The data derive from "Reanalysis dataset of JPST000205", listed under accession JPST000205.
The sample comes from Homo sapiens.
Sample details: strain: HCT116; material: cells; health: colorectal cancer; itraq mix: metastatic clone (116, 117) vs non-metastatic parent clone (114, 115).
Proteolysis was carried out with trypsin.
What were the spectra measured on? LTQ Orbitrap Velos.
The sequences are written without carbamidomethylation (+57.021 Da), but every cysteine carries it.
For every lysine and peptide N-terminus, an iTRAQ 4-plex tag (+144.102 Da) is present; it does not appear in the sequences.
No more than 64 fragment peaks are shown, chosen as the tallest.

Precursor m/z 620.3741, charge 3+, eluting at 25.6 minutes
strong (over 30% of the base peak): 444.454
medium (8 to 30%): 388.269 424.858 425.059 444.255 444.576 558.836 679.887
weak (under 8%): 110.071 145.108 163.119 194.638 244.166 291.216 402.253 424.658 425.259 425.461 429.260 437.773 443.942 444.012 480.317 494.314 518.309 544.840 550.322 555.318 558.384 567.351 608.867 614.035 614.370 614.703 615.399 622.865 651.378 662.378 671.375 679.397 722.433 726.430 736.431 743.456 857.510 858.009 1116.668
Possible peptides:
#1 KRTEALEQGGLPK [0.99]
Formula: C73[13C]9H143N22[15N]3O23 | Calculated monoisotopic mass: 1858.1002 Da | Error: +0.2 ppm | Cleavages seen: 9 of 12 | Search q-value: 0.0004 | Stretches of unproven order: K1-E4
Matched peaks: tag ion = 145.108, y(2)²⁺ = 194.638, y(1) = 291.216, y(2) = 388.269, b(4)²⁺ = 402.253, b(5)-NH3²⁺ = 429.260, b(5)²⁺ = 437.773, b(6)²⁺ = 494.314, b(7)-NH3²⁺ = 550.322, b(7)²⁺ = 558.836, precursor-H2O³⁺ = 614.370, precursor-NH3³⁺ = 614.703, y(5) = 615.399, b(8)²⁺ = 622.865, b(9)²⁺ = 651.378, b(10)-NH3²⁺ = 671.375, b(10)²⁺ = 679.887, y(6)-NH3 = 726.430, b(11)²⁺ = 736.431, y(6) = 743.456, b(5)-NH3 = 857.510, b(7) = 1116.668